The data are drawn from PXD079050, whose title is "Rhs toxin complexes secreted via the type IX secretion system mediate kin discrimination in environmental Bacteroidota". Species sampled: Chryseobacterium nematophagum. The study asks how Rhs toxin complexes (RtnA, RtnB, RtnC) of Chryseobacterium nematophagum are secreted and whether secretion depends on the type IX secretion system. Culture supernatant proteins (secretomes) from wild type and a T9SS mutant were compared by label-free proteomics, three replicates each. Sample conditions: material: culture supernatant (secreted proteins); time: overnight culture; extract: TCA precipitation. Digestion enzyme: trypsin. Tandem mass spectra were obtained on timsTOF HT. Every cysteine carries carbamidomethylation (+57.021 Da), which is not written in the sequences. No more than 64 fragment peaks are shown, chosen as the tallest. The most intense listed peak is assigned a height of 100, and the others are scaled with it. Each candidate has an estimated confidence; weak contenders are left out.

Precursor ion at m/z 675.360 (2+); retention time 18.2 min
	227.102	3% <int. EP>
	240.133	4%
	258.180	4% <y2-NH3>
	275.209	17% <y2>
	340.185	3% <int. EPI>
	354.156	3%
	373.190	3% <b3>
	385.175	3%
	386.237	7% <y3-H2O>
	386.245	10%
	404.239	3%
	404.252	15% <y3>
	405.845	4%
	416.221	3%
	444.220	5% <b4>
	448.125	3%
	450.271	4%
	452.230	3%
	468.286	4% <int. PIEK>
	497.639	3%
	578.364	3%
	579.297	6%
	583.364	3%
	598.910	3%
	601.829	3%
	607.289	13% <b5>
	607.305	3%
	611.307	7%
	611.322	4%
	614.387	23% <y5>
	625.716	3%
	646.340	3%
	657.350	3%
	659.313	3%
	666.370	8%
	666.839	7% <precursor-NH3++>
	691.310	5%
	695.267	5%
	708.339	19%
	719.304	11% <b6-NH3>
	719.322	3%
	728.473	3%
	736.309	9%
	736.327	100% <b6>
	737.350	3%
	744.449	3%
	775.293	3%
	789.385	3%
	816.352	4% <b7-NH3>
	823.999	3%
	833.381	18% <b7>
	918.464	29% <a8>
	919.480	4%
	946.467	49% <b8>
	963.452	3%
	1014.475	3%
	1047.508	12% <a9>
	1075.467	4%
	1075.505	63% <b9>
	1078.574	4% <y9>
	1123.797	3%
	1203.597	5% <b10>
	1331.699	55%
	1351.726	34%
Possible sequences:
1. RDTAYEPIEKK - secure, 99%
Chemical formula: C59H96N16O20 | Theoretical neutral mass: 1348.6987 Da | Intensity explained: 61% | Bond coverage: 9 of 10 | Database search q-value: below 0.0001 | Species: Chryseobacterium nematophagum | Observed mass: 1348.705 Da